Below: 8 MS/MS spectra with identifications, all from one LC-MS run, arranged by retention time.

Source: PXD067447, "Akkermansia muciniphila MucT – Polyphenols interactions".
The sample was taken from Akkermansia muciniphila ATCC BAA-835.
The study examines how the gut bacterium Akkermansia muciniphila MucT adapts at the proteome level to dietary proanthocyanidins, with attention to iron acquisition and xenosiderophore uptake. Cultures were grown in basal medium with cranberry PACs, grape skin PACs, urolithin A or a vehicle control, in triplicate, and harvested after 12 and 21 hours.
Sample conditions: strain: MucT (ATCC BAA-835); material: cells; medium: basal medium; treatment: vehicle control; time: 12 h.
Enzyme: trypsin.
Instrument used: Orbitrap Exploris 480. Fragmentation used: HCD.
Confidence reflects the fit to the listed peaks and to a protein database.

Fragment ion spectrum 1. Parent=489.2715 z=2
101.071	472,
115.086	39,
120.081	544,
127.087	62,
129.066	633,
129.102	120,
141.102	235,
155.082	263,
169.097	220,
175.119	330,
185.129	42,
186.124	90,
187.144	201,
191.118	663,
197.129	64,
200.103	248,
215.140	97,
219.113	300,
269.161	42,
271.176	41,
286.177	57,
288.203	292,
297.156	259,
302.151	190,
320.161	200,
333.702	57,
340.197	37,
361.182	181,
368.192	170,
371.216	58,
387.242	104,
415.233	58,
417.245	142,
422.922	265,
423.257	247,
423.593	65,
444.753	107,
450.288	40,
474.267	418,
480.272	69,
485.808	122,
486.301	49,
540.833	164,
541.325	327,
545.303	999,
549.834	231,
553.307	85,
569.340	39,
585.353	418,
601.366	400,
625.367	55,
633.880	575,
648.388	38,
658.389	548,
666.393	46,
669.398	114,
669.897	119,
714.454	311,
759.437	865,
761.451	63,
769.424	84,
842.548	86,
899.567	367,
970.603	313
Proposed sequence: AFTLALADR [highly likely, 90%]
Modifications: none; Elemental formula: C44H72N12O13; Share of listed intensity explained: 40%; Precursor neutral mass: 976.528 Da
Explained peaks:
101.071	472 <?>,
115.086	39 <?>,
120.081	544 <imm. F>,
127.087	62 <?>,
129.066	633 <?>,
129.102	120 <?>,
141.102	235 <?>,
155.082	263 <?>,
169.097	220 <?>,
175.119	330 <y1>,
185.129	42 <?>,
186.124	90 <?>,
187.144	201 <?>,
191.118	663 <a2>,
197.129	64 <?>,
200.103	248 <?>,
215.140	97 <?>,
219.113	300 <b2>,
269.161	42 <?>,
271.176	41 <?>,
286.177	57 <int. TLA>,
288.203	292 <?>,
297.156	259 <?>,
302.151	190 <b3-H2O>,
320.161	200 <b3>,
333.702	57 <?>,
340.197	37 <?>,
361.182	181 <y3>,
368.192	170 <?>,
371.216	58 <y7-H2O++>,
387.242	104 <?>,
415.233	58 <b4-H2O>,
417.245	142 <?>,
422.922	265 <?>,
423.257	247 <?>,
423.593	65 <?>,
444.753	107 <y8-H2O++>,
450.288	40 <?>,
474.267	418 <y4>,
480.272	69 <precursor-H2O++>,
485.808	122 <?>,
486.301	49 <?>,
540.833	164 <?>,
541.325	327 <?>,
545.303	999 <y5>,
549.834	231 <?>,
553.307	85 <?>,
569.340	39 <?>,
585.353	418 <?>,
601.366	400 <?>,
625.367	55 <?>,
633.880	575 <?>,
648.388	38 <?>,
658.389	548 <y6>,
666.393	46 <?>,
669.398	114 <?>,
669.897	119 <?>,
714.454	311 <?>,
759.437	865 <y7>,
761.451	63 <?>,
769.424	84 <?>,
842.548	86 <?>,
899.567	367 <?>,
970.603	313 <?>
Apparently also in the isolation window: GAAPAQAGKLLAELR (3+, m/z 489.29): b2 129.07, b3 200.10, y2 288.20, b4 297.16, b5 368.19, y3 417.25, y5 601.37, y6 714.45, y7 842.55, y8 899.57, y9 970.60

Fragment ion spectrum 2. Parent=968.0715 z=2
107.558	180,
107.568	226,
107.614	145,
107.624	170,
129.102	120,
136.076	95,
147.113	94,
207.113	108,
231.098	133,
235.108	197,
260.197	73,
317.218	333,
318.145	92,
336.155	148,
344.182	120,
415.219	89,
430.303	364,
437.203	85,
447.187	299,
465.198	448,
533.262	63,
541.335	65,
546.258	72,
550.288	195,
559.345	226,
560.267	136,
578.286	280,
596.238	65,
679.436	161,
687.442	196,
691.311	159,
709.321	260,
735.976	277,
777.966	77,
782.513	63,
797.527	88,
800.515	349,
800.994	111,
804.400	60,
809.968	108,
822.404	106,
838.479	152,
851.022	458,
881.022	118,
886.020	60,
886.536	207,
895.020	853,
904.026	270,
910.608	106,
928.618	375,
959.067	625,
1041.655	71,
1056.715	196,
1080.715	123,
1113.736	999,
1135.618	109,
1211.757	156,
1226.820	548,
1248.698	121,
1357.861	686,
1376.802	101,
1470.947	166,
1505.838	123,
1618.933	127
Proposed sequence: YATEIMLGKKLKELGLK [almost certain, 99%]
Modifications: none; Elemental formula: C89H155N21O24S; Share of listed intensity explained: 83%; Precursor neutral mass: 1934.128 Da
Explained peaks:
107.558	180 <?>,
107.568	226 <?>,
107.614	145 <?>,
107.624	170 <?>,
129.102	120 <y1-H2O>,
136.076	95 <imm. Y>,
147.113	94 <y1>,
207.113	108 <a2>,
231.098	133 <int. TE>,
235.108	197 <b2>,
260.197	73 <y2>,
317.218	333 <y3>,
318.145	92 <b3-H2O>,
336.155	148 <b3>,
344.182	120 <int. TEI>,
415.219	89 <int. ATEI>,
430.303	364 <y4>,
437.203	85 <a4>,
447.187	299 <b4-H2O>,
465.198	448 <b4>,
533.262	63 <?>,
541.335	65 <y5-H2O>,
546.258	72 <?>,
550.288	195 <a5>,
559.345	226 <y5>,
560.267	136 <b5-H2O>,
578.286	280 <b5>,
596.238	65 <?>,
679.436	161 <y12++>,
687.442	196 <y6>,
691.311	159 <b6-H2O>,
709.321	260 <b6>,
735.976	277 <y13++>,
777.966	77 <?>,
782.513	63 <y7-H2O>,
797.527	88 <?>,
800.515	349 <?>,
800.994	111 <?>,
804.400	60 <b7-H2O>,
809.968	108 <b14++>,
822.404	106 <b7>,
838.479	152 <b15++>,
851.022	458 <y15++>,
881.022	118 <?>,
886.020	60 <b16-H2O++>,
886.536	207 <y16++>,
895.020	853 <b16++>,
904.026	270 <?>,
910.608	106 <y8-H2O>,
928.618	375 <y8>,
959.067	625 <precursor-H2O++>,
1041.655	71 <?>,
1056.715	196 <y9>,
1080.715	123 <?>,
1113.736	999 <y10>,
1135.618	109 <b10>,
1211.757	156 <?>,
1226.820	548 <y11>,
1248.698	121 <b11>,
1357.861	686 <y12>,
1376.802	101 <b12>,
1470.947	166 <y13>,
1505.838	123 <b13>,
1618.933	127 <b14>

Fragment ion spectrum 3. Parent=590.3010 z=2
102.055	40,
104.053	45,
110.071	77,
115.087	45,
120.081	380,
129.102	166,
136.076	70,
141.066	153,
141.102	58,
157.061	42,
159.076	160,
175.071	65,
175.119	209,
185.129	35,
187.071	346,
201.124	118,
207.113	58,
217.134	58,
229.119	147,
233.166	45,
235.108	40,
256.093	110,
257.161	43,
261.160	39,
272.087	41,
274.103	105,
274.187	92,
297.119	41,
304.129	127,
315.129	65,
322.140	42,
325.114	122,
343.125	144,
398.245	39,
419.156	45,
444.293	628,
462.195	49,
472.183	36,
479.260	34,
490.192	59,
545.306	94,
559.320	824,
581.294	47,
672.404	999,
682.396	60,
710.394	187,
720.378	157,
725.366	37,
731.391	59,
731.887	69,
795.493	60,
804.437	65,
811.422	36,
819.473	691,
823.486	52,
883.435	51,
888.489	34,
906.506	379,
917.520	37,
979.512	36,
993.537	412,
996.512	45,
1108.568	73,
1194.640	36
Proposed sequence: ADSSFLDGIVR [highly likely, 90%]
Modifications: none; Elemental formula: C51H82N14O18; Share of listed intensity explained: 74%; Precursor neutral mass: 1178.587 Da
Explained peaks:
102.055	40 <?>,
104.053	45 <?>,
110.071	77 <?>,
115.087	45 <?>,
120.081	380 <imm. F>,
129.102	166 <?>,
136.076	70 <?>,
141.066	153 <?>,
141.102	58 <?>,
157.061	42 <int. SS-H2O>,
159.076	160 <a2>,
175.071	65 <int. SS>,
175.119	209 <y1>,
185.129	35 <?>,
187.071	346 <b2>,
201.124	118 <int. LD-CO>,
207.113	58 <int. SF-CO>,
217.134	58 <?>,
229.119	147 <int. LD>,
233.166	45 <int. FL-CO>,
235.108	40 <int. SF>,
256.093	110 <b3-H2O>,
257.161	43 <y2-NH3>,
261.160	39 <int. FL>,
272.087	41 <?>,
274.103	105 <b3>,
274.187	92 <y2>,
297.119	41 <?>,
304.129	127 <int. SSF-H2O>,
315.129	65 <?>,
322.140	42 <int. SSF>,
325.114	122 <?>,
343.125	144 <b4-H2O>,
398.245	39 <?>,
419.156	45 <?>,
444.293	628 <y4>,
462.195	49 <?>,
472.183	36 <?>,
479.260	34 <?>,
490.192	59 <b5-H2O>,
545.306	94 <?>,
559.320	824 <y5>,
581.294	47 <precursor-H2O++>,
672.404	999 <y6>,
682.396	60 <?>,
710.394	187 <?>,
720.378	157 <?>,
725.366	37 <?>,
731.391	59 <?>,
731.887	69 <?>,
795.493	60 <?>,
804.437	65 <?>,
811.422	36 <?>,
819.473	691 <y7>,
823.486	52 <?>,
883.435	51 <?>,
888.489	34 <y8-H2O>,
906.506	379 <y8>,
917.520	37 <?>,
979.512	36 <?>,
993.537	412 <y9>,
996.512	45 <?>,
1108.568	73 <y10>,
1194.640	36 <?>

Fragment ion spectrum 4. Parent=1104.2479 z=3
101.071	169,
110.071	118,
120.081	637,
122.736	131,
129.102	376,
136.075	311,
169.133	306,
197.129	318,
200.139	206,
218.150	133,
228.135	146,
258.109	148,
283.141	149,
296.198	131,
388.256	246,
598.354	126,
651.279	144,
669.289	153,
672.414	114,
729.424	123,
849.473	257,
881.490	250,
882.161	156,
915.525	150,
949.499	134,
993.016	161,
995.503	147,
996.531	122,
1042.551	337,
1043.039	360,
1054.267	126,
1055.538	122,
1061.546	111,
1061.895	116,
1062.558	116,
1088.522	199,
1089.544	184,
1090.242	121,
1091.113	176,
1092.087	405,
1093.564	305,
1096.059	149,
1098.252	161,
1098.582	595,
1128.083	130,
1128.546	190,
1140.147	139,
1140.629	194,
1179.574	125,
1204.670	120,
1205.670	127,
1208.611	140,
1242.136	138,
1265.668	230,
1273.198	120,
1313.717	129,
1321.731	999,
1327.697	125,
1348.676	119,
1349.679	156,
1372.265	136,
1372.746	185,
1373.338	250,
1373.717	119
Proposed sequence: AGEFYTPHEVSLLMSEIVAAHLKDRQQIK [highly likely, 90%]
Modifications: none; Elemental formula: C148H236N40O44S; Share of listed intensity explained: 37%; Precursor neutral mass: 3309.722 Da
Explained peaks:
101.071	169 <a2>,
110.071	118 <imm. H>,
120.081	637 <imm. F>,
122.736	131 <?>,
129.102	376 <y1-H2O>,
136.075	311 <imm. Y>,
169.133	306 <?>,
197.129	318 <?>,
200.139	206 <?>,
218.150	133 <?>,
228.135	146 <?>,
258.109	148 <b3>,
283.141	149 <?>,
296.198	131 <?>,
388.256	246 <y3>,
598.354	126 <?>,
651.279	144 <b6-H2O>,
669.289	153 <b6>,
672.414	114 <y5>,
729.424	123 <?>,
849.473	257 <?>,
881.490	250 <?>,
882.161	156 <?>,
915.525	150 <y7>,
949.499	134 <?>,
993.016	161 <?>,
995.503	147 <?>,
996.531	122 <?>,
1042.551	337 <?>,
1043.039	360 <?>,
1054.267	126 <?>,
1055.538	122 <?>,
1061.546	111 <?>,
1061.895	116 <?>,
1062.558	116 <?>,
1088.522	199 <?>,
1089.544	184 <?>,
1090.242	121 <?>,
1091.113	176 <?>,
1092.087	405 <?>,
1093.564	305 <?>,
1096.059	149 <?>,
1098.252	161 <precursor-H2O+++>,
1098.582	595 <precursor-NH3+++>,
1128.083	130 <?>,
1128.546	190 <?>,
1140.147	139 <y20++>,
1140.629	194 <?>,
1179.574	125 <?>,
1204.670	120 <y21++>,
1205.670	127 <?>,
1208.611	140 <?>,
1242.136	138 <?>,
1265.668	230 <?>,
1273.198	120 <y22++>,
1313.717	129 <?>,
1321.731	999 <y23++>,
1327.697	125 <?>,
1348.676	119 <?>,
1349.679	156 <?>,
1372.265	136 <y24++>,
1372.746	185 <?>,
1373.338	250 <?>,
1373.717	119 <?>

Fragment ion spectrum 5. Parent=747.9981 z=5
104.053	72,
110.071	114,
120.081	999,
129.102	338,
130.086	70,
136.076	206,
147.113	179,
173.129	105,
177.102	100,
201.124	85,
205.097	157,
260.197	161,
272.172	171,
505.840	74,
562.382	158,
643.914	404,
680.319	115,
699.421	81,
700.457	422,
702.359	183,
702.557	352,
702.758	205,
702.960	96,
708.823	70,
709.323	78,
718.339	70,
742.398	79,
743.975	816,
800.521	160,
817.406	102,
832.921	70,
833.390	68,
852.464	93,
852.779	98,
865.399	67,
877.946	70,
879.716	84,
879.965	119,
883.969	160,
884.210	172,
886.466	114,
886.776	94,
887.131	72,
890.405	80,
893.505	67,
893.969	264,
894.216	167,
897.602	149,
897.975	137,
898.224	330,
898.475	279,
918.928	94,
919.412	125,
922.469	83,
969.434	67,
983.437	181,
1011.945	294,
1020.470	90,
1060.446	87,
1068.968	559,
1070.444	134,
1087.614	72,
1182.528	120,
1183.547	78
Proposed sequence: FGGFGRQDVSMPHFTDGEGNLSLYLLPRTALVLK [highly likely, 90%]
Modifications: none; Elemental formula: C170H263N45O48S; Share of listed intensity explained: 56%; Precursor neutral mass: 3734.954 Da
Explained peaks:
104.053	72 <imm. M>,
110.071	114 <imm. H>,
120.081	999 <imm. F>,
129.102	338 <y1-H2O>,
130.086	70 <y1-NH3>,
136.076	206 <imm. Y>,
147.113	179 <y1>,
173.129	105 <int. LS-CO>,
177.102	100 <a2>,
201.124	85 <int. LS>,
205.097	157 <b2>,
260.197	161 <y2>,
272.172	171 <?>,
505.840	74 <y9++>,
562.382	158 <y10++>,
643.914	404 <y11++>,
680.319	115 <?>,
699.421	81 <?>,
700.457	422 <y12++>,
702.359	183 <?>,
702.557	352 <?>,
702.758	205 <?>,
702.960	96 <?>,
708.823	70 <b13++>,
709.323	78 <b13++ M+1>,
718.339	70 <?>,
742.398	79 <?>,
743.975	816 <y13++>,
800.521	160 <?>,
817.406	102 <?>,
832.921	70 <?>,
833.390	68 <?>,
852.464	93 <?>,
852.779	98 <?>,
865.399	67 <b8>,
877.946	70 <?>,
879.716	84 <?>,
879.965	119 <?>,
883.969	160 <?>,
884.210	172 <?>,
886.466	114 <?>,
886.776	94 <?>,
887.131	72 <?>,
890.405	80 <b16++>,
893.505	67 <?>,
893.969	264 <?>,
894.216	167 <?>,
897.602	149 <y8>,
897.975	137 <?>,
898.224	330 <?>,
898.475	279 <?>,
918.928	94 <?>,
919.412	125 <?>,
922.469	83 <?>,
969.434	67 <?>,
983.437	181 <b18++>,
1011.945	294 <b19++>,
1020.470	90 <?>,
1060.446	87 <b20-NH3++>,
1068.968	559 <b20++>,
1070.444	134 <?>,
1087.614	72 <?>,
1182.528	120 <b11>,
1183.547	78 <?>

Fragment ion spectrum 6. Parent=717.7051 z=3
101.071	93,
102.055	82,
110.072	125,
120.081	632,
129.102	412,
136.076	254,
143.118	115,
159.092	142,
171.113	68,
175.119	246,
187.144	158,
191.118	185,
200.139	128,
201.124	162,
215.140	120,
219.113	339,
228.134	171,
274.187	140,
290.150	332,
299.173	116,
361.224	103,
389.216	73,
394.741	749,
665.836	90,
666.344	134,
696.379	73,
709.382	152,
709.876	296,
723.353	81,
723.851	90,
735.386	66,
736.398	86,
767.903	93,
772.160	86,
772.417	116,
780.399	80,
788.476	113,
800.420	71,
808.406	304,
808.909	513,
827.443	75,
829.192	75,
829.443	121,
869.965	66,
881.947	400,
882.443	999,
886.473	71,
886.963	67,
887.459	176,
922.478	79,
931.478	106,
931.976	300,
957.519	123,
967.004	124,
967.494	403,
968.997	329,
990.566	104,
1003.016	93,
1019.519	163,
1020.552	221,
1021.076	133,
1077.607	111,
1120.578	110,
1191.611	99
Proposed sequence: FAAVFGLDETLLRGMMSHR [highly likely, 90%]
Modifications: none; Elemental formula: C95H151N27O26S2; Share of listed intensity explained: 34%; Precursor neutral mass: 2150.093 Da
Explained peaks:
101.071	93 <?>,
102.055	82 <imm. E>,
110.072	125 <imm. H>,
120.081	632 <imm. F>,
129.102	412 <?>,
136.076	254 <?>,
143.118	115 <?>,
159.092	142 <?>,
171.113	68 <?>,
175.119	246 <y1>,
187.144	158 <?>,
191.118	185 <a2>,
200.139	128 <?>,
201.124	162 <?>,
215.140	120 <?>,
219.113	339 <b2>,
228.134	171 <?>,
274.187	140 <?>,
290.150	332 <b3>,
299.173	116 <?>,
361.224	103 <a4>,
389.216	73 <b4>,
394.741	749 <?>,
665.836	90 <y11++>,
666.344	134 <y11++ M+1>,
696.379	73 <?>,
709.382	152 <?>,
709.876	296 <?>,
723.353	81 <y12++>,
723.851	90 <y12++ M+1>,
735.386	66 <?>,
736.398	86 <?>,
767.903	93 <?>,
772.160	86 <?>,
772.417	116 <?>,
780.399	80 <?>,
788.476	113 <?>,
800.420	71 <?>,
808.406	304 <y14++>,
808.909	513 <y14++ M+1>,
827.443	75 <?>,
829.192	75 <?>,
829.443	121 <?>,
869.965	66 <?>,
881.947	400 <y15++>,
882.443	999 <?>,
886.473	71 <?>,
886.963	67 <?>,
887.459	176 <?>,
922.478	79 <y16-H2O++>,
931.478	106 <y16++>,
931.976	300 <?>,
957.519	123 <?>,
967.004	124 <y17++>,
967.494	403 <?>,
968.997	329 <?>,
990.566	104 <?>,
1003.016	93 <?>,
1019.519	163 <?>,
1020.552	221 <?>,
1021.076	133 <?>,
1077.607	111 <?>,
1120.578	110 <?>,
1191.611	99 <?>

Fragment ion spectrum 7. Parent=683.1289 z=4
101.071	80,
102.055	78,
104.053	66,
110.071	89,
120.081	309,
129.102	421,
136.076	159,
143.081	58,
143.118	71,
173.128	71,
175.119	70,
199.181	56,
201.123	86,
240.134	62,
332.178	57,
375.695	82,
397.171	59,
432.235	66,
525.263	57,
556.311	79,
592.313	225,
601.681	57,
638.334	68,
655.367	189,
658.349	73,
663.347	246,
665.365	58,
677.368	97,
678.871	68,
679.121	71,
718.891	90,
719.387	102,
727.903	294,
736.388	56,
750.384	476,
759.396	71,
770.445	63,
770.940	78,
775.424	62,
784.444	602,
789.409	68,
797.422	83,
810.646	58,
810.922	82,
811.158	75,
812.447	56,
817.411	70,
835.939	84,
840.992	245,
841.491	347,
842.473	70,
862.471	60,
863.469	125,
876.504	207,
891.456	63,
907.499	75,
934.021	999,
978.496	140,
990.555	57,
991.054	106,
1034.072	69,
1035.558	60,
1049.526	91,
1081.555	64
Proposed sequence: LLAELRSRGDLETLLADLSAGMKEK [highly likely, 90%]
Modifications: none; Elemental formula: C117H205N33O39S; Share of listed intensity explained: 69%; Precursor neutral mass: 2728.486 Da
Explained peaks:
101.071	80 <?>,
102.055	78 <imm. E>,
104.053	66 <imm. M>,
110.071	89 <?>,
120.081	309 <?>,
129.102	421 <y1-H2O>,
136.076	159 <?>,
143.081	58 <?>,
143.118	71 <?>,
173.128	71 <int. LS-CO>,
175.119	70 <?>,
199.181	56 <a2>,
201.123	86 <int. LS>,
240.134	62 <?>,
332.178	57 <y6++>,
375.695	82 <y7++>,
397.171	59 <?>,
432.235	66 <y8++>,
525.263	57 <y10++>,
556.311	79 <b10++>,
592.313	225 <y5>,
601.681	57 <?>,
638.334	68 <?>,
655.367	189 <?>,
658.349	73 <?>,
663.347	246 <y6>,
665.365	58 <?>,
677.368	97 <b12++>,
678.871	68 <precursor-NH3++++>,
679.121	71 <precursor-NH3++++ M+1>,
718.891	90 <b13-H2O++>,
719.387	102 <b13-NH3++>,
727.903	294 <b13++>,
736.388	56 <?>,
750.384	476 <y7>,
759.396	71 <?>,
770.445	63 <?>,
770.940	78 <?>,
775.424	62 <b14-H2O++>,
784.444	602 <b14++>,
789.409	68 <?>,
797.422	83 <?>,
810.646	58 <?>,
810.922	82 <?>,
811.158	75 <?>,
812.447	56 <?>,
817.411	70 <?>,
835.939	84 <?>,
840.992	245 <b15++>,
841.491	347 <b15++ M+1>,
842.473	70 <?>,
862.471	60 <?>,
863.469	125 <y8>,
876.504	207 <b16++>,
891.456	63 <?>,
907.499	75 <?>,
934.021	999 <b17++>,
978.496	140 <y9>,
990.555	57 <b18++>,
991.054	106 <b18++ M+1>,
1034.072	69 <b19++>,
1035.558	60 <?>,
1049.526	91 <y10>,
1081.555	64 <?>

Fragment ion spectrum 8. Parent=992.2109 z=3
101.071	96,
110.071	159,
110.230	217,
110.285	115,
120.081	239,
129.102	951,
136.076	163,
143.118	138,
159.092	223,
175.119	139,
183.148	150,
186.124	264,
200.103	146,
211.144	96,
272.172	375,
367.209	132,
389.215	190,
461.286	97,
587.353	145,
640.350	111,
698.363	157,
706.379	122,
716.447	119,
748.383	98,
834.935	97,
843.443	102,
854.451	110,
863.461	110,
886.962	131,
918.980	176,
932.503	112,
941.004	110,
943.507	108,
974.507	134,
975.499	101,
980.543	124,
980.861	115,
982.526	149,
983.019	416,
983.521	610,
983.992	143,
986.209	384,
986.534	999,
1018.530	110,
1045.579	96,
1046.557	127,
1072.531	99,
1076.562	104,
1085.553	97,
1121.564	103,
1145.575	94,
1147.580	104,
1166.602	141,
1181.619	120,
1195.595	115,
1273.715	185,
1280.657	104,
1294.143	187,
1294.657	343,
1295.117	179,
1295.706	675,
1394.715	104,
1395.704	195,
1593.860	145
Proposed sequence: QAGKPTVAILDNAYMKDLLTDALAWKK [highly likely, 90%]
Modifications: none; Elemental formula: C135H220N34O39S; Share of listed intensity explained: 38%; Precursor neutral mass: 2973.611 Da
Explained peaks:
101.071	96 <a1>,
110.071	159 <?>,
110.230	217 <?>,
110.285	115 <?>,
120.081	239 <?>,
129.102	951 <y1-H2O>,
136.076	163 <imm. Y>,
143.118	138 <?>,
159.092	223 <imm. W>,
175.119	139 <?>,
183.148	150 <?>,
186.124	264 <?>,
200.103	146 <b2>,
211.144	96 <?>,
272.172	375 <?>,
367.209	132 <b4-H2O>,
389.215	190 <?>,
461.286	97 <y3>,
587.353	145 <?>,
640.350	111 <b13++>,
698.363	157 <?>,
706.379	122 <?>,
716.447	119 <y6>,
748.383	98 <?>,
834.935	97 <?>,
843.443	102 <?>,
854.451	110 <?>,
863.461	110 <?>,
886.962	131 <?>,
918.980	176 <?>,
932.503	112 <?>,
941.004	110 <y16++>,
943.507	108 <?>,
974.507	134 <?>,
975.499	101 <?>,
980.543	124 <?>,
980.861	115 <?>,
982.526	149 <?>,
983.019	416 <?>,
983.521	610 <?>,
983.992	143 <?>,
986.209	384 <precursor-H2O+++>,
986.534	999 <precursor-NH3+++>,
1018.530	110 <?>,
1045.579	96 <?>,
1046.557	127 <y18-NH3++>,
1072.531	99 <?>,
1076.562	104 <?>,
1085.553	97 <?>,
1121.564	103 <b21-NH3++>,
1145.575	94 <?>,
1147.580	104 <?>,
1166.602	141 <?>,
1181.619	120 <?>,
1195.595	115 <?>,
1273.715	185 <y11>,
1280.657	104 <?>,
1294.143	187 <?>,
1294.657	343 <?>,
1295.117	179 <?>,
1295.706	675 <y23++>,
1394.715	104 <?>,
1395.704	195 <?>,
1593.860	145 <?>